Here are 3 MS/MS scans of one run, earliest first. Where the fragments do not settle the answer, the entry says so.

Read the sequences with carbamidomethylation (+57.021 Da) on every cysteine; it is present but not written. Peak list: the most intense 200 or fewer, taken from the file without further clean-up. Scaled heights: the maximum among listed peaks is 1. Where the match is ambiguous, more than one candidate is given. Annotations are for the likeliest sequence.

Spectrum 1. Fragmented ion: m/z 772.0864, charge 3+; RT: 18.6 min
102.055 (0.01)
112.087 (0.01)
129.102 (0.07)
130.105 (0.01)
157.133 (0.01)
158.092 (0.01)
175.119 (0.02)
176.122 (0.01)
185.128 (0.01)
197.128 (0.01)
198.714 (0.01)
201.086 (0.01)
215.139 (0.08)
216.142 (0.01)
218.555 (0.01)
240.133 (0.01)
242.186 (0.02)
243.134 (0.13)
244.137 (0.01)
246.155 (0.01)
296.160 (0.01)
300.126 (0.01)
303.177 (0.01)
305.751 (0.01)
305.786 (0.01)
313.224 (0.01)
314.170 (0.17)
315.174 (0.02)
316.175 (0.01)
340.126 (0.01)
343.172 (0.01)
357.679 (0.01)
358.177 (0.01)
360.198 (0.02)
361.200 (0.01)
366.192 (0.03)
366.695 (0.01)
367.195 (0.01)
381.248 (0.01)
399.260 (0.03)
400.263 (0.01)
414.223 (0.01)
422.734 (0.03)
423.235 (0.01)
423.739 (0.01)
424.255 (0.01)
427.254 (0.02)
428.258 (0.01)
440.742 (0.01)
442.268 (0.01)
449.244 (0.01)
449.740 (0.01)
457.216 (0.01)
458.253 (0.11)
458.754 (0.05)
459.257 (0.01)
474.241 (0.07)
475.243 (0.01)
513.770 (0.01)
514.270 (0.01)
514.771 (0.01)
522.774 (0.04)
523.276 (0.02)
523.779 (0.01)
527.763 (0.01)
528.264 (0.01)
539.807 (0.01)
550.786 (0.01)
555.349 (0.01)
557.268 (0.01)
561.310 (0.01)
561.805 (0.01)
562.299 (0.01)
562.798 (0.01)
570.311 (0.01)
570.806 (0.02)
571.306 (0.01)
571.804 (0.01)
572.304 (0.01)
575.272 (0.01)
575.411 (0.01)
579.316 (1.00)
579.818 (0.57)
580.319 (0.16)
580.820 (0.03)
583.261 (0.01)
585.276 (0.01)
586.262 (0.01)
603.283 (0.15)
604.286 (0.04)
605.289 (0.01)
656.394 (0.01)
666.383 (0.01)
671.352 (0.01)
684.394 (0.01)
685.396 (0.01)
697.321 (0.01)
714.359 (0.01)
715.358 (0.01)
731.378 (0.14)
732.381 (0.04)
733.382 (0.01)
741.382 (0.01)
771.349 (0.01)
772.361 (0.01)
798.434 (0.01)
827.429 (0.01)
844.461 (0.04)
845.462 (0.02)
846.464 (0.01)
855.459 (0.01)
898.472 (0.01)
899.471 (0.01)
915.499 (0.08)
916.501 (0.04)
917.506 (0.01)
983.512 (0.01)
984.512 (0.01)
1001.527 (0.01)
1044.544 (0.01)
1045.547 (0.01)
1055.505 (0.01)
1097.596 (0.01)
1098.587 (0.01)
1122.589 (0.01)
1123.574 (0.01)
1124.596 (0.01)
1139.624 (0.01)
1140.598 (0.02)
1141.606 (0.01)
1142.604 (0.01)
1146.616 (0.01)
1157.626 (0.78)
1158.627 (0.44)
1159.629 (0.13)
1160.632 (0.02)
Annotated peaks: -
Putative peptide: unidentified
Observed mass: 2313.237 Da

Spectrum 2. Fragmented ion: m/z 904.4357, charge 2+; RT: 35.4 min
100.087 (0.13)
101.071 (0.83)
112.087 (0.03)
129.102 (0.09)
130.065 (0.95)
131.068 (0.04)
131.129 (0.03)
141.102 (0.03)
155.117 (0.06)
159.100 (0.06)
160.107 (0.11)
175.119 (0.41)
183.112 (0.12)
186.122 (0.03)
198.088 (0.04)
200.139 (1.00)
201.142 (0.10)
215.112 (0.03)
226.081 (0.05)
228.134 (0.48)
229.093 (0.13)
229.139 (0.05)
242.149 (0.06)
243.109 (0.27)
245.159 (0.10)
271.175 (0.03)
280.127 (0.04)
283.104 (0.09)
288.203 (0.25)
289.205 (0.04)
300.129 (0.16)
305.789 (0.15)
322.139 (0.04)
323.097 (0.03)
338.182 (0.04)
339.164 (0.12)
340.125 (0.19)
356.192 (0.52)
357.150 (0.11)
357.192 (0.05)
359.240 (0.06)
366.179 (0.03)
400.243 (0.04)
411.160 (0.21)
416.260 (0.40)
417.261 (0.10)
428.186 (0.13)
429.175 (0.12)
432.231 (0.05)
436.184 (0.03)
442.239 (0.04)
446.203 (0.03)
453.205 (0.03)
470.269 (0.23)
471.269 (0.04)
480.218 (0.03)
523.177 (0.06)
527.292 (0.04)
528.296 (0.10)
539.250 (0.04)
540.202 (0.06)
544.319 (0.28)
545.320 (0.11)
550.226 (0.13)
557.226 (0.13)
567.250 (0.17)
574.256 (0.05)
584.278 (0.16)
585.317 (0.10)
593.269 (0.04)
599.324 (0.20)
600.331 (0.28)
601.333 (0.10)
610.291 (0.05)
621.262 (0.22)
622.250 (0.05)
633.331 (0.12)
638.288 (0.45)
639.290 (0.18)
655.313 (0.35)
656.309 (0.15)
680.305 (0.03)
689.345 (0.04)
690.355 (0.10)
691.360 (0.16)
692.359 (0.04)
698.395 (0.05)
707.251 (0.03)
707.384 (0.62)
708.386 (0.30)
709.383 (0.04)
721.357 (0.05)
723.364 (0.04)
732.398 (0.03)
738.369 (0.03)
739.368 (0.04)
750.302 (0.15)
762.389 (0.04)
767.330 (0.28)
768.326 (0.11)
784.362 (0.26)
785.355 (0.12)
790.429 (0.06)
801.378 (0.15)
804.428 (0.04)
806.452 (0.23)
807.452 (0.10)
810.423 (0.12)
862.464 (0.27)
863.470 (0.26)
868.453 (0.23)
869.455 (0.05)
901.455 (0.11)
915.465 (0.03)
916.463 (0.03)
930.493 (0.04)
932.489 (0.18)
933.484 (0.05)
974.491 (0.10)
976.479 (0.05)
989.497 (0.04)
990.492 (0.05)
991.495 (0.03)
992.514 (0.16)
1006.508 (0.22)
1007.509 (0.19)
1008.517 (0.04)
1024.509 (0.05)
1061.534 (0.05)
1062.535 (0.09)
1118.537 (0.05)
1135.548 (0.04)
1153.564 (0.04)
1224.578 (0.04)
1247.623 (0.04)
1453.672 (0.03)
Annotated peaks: 175.119 (y1) | 288.203 (y2) | 359.240 (y3) | 416.260 (y4) | 544.319 (y5) | 707.384 (y6) | 806.452 (y7) | 1024.509 (y8) | 1153.564 (y9) | 228.134 (b2) | 356.192 (b3) | 584.278 (b5) | 655.313 (b6) | 784.362 (b7) | 271.175 (y2-NH3) | 527.292 (y5-NH3) | 690.355 (y6-NH3) | 1135.548 (y9-H2O) | 338.182 (b3-H2O) | 339.164 (b3-NH3) | 453.205 (b4-NH3) | 567.250 (b5-NH3) | 638.288 (b6-NH3) | 767.330 (b7-NH3) | 200.139 (a2) | 215.112 (int. QN-CO) | 229.093 (int. NN) | 242.149 (int. LQ) | 243.109 (int. QN) | 300.129 (int. NNA) | 357.150 (int. QNN) | 428.186 (int. QNNA) | 429.175 (int. NNAE) | 101.071 (immonium Q) | 112.087 (immonium R-NH3) | 201.142 (a2 13C) | 229.139 (b2 13C) | 289.205 (y2 13C) | 357.192 (b3 13C) | 417.261 (y4 13C) | 545.320 (y5 13C) | 639.290 (b6-NH3 13C) | 708.386 (y6 13C) | 709.383 (y6 13C2) | 807.452 (y7 13C)
Putative peptide: NLQNNAEW(+31.99)VYQGAIR [very likely]
Monoisotopic mass: 1806.8649 Da | Mass error: -4.5 ppm | Bonds covered: 12 of 14 | Observed mass: 1806.857 Da

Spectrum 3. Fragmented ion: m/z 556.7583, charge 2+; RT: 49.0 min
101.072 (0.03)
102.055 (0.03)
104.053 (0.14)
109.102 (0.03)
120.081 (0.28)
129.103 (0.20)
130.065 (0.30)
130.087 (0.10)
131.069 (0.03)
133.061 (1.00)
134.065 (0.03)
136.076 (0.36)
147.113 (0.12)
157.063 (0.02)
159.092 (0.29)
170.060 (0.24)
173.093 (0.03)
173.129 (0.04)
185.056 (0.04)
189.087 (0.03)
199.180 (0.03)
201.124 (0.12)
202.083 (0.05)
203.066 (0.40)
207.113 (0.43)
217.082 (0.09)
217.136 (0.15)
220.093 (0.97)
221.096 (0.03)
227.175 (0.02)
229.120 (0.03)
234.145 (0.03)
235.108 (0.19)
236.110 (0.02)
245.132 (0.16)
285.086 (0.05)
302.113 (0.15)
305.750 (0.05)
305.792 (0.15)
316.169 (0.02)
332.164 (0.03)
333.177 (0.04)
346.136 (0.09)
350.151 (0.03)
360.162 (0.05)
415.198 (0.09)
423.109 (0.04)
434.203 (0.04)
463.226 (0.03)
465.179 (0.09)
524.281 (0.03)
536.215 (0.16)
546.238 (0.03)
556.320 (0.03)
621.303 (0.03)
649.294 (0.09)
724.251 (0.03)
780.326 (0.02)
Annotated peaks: 133.061 (y1) | 220.093 (y2) | 333.177 (y3) | 235.108 (b2) | 536.215 (b4) | 649.294 (b5) | 202.083 (y2-H2O) | 203.066 (y2-NH3) | 207.113 (a2) | 621.303 (a5) | 173.129 (int. IS-CO) | 201.124 (int. IS) | 217.136 (int. IM-CO) | 229.120 (int. DI) | 245.132 (int. IM) | 302.113 (int. WD) | 332.164 (int. MIS) | 350.151 (int. YW) | 360.162 (int. DIM) | 415.198 (int. WDI) | 465.179 (int. YWD) | 546.238 (int. WDIM) | 104.053 (immonium M) | 136.076 (immonium Y) | 159.092 (immonium W) | 134.065 (y1 13C) | 221.096 (y2 13C) | 236.110 (b2 13C)
Putative peptide: AYWDIMISN [near certain]
Monoisotopic mass: 1111.5008 Da | Mass error: +1.1 ppm | Bonds covered: 6 of 8 | Observed mass: 1111.502 Da

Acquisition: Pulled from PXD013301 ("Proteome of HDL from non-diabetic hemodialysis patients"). Derived from Homo sapiens. The study characterises the protein composition of HDL particles isolated from plasma of non-diabetic hemodialysis patients and compares it with HDL from healthy potential kidney donors. Label-free quantification identifies HDL proteins that are more or less abundant in hemodialysis patients. Experimental condition: material: HDL from plasma; clinical group: hemodialysis, non-diabetic. The digesting enzyme was trypsin. The instrument in this experiment was Q Exactive.